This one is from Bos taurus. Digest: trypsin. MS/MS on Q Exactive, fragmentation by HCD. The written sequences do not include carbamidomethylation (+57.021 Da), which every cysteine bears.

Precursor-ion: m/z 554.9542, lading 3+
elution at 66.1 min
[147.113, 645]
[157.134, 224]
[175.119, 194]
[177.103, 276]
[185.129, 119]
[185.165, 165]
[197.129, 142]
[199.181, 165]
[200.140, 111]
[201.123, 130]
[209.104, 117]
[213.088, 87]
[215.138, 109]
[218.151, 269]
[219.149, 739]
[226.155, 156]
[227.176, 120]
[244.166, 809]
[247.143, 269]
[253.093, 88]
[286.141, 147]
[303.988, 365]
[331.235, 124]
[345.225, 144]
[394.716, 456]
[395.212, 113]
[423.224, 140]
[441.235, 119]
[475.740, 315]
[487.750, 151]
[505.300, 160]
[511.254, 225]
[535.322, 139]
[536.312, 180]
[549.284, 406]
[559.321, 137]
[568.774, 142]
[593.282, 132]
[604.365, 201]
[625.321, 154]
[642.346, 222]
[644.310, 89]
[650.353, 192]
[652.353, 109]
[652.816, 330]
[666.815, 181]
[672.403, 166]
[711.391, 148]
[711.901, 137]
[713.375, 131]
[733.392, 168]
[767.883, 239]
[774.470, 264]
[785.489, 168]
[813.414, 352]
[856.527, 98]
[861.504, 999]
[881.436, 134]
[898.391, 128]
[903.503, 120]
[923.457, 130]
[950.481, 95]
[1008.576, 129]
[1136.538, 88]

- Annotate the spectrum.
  {"147.113": "y1", "200.140": "y2-H2O", "201.123": "y2-NH3", "218.151": "y2", "286.141": "GDL internal", "331.235": "y3", "475.740": "y8^2", "511.254": "y9^2", "535.322": "y5", "549.284": "p-NH3^3", "568.774": "y10^2", "593.282": "b11^2", "625.321": "y11^2", "642.346": "b6", "650.353": "y6", "666.815": "b12^2", "713.375": "b7", "767.883": "y14^2", "813.414": "y7", "950.481": "y8", "1136.538": "y10"}

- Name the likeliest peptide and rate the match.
  KGDLLN[Deamidated]AHYDGFLAK
Estimated probability: 99%
Could also be: none in contention

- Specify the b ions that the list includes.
  b6, b7, b11 and b12.